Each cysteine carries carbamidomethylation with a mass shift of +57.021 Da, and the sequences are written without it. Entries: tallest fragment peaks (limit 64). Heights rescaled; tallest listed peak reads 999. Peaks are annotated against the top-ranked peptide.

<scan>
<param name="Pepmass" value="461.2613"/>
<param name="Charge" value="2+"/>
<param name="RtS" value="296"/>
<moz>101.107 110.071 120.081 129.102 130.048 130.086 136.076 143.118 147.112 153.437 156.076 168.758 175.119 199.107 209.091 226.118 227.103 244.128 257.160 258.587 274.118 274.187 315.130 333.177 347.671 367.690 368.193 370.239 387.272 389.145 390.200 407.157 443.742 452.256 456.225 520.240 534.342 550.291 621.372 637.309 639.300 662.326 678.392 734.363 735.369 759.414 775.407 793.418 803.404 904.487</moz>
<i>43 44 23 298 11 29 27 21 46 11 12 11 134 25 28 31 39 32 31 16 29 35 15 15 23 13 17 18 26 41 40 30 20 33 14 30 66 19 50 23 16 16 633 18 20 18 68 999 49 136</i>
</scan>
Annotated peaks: 175.119 -> y1 +R, 274.187 -> y2 +V, 387.272 -> y3 +I, 534.342 -> y4 +F, 621.372 -> y5 +S, 678.392 -> y6 +G, 793.418 -> y7 +D, 244.128 -> b2 +KD, 257.160 -> y2-NH3, 775.407 -> y7-H2O, 226.118 -> b2-H2O, 227.103 -> b2-NH3, 101.107 -> a1, 452.256 -> prec-H2O^2, 407.157 -> internal DGSF, 120.081 -> immonium F
Assignment: KDGSFIVR
Certainty: 75%
Could also be: KDGSFLVR [20%]
Leucine and isoleucine cannot be told apart here.
Precursor neutral mass: 920.508 Da

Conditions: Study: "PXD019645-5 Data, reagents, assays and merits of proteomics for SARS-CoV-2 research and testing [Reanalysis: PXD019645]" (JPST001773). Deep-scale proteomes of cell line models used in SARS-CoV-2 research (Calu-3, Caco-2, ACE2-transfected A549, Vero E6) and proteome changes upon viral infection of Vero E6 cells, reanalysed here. Digestion protease: trypsin. The instrument in this experiment was Orbitrap Fusion Lumos.